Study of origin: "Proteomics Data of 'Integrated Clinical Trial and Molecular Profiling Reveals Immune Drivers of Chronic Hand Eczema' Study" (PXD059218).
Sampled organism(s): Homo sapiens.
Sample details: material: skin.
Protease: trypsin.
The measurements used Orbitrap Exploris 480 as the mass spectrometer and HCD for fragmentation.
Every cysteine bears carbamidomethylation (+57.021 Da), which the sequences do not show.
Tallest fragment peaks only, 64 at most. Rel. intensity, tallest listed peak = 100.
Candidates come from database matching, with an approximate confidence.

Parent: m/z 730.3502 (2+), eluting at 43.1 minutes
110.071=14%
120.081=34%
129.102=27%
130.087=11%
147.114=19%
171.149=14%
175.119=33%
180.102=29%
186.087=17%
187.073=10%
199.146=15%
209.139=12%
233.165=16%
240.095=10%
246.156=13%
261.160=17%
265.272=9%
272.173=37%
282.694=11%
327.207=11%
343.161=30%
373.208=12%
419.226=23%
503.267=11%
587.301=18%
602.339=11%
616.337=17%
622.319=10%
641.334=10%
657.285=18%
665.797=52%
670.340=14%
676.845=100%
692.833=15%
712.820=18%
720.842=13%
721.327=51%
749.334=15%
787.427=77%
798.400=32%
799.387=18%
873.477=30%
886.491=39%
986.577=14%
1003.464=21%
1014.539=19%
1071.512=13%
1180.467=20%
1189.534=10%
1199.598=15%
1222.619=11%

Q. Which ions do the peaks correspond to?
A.
y1	175.12
y2	246.16
y4	503.27
y5	602.34
y13-H2O 2+	692.83
y7	787.43
y8	886.49
y9	1014.54

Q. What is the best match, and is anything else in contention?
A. GDSGEQVGQVAWAR
Probability correct: 0.99
Alternative assignments: none found